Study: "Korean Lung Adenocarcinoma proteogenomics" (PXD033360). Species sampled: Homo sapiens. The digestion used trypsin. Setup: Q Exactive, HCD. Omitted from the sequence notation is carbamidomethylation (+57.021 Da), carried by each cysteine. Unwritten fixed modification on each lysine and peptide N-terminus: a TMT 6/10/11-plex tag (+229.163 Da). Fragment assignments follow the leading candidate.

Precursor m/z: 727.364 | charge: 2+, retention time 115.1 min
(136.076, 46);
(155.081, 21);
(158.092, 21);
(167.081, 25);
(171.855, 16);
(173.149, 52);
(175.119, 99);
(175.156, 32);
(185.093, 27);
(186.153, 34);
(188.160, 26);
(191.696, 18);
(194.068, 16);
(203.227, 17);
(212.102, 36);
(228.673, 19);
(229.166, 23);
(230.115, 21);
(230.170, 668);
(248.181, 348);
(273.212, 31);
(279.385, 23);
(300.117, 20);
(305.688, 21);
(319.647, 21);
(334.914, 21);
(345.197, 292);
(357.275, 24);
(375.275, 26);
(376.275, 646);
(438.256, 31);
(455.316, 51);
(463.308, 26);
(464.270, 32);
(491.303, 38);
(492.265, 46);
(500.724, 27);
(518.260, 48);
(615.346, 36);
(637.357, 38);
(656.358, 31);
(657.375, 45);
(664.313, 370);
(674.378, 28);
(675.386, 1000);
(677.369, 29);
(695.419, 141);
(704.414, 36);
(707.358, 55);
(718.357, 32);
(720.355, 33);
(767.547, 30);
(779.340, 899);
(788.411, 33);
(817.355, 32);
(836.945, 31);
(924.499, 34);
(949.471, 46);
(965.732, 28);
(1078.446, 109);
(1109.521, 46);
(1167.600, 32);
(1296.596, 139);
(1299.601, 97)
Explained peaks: 376.28 y1 +K; 491.30 y2 +D; 675.39 y4 +PS; 1109.52 y8; 345.20 b1 +D; 492.27 b2 +F; 664.31 b4 +GD; 779.34 b5 +D; 1078.45 b8 +PSD; 657.38 y4-H2O; 464.27 a2; 718.36 precursor-H2O++; 167.08 PS-H2O internal; 185.09 PS internal; 300.12 DPS internal; 230.17 tag ion
Hits: {"DFGDDPSDK": "99%"}
Formula: C57[13C]8H98N12[15N]2O23 | Share of listed intensity explained: 67% | Protein: Fibrinogen gamma chain (FGG, P02679) | Peptide ends: one end was not made by the enzyme | Order not shown by the fragments: G3-D4, P6-S7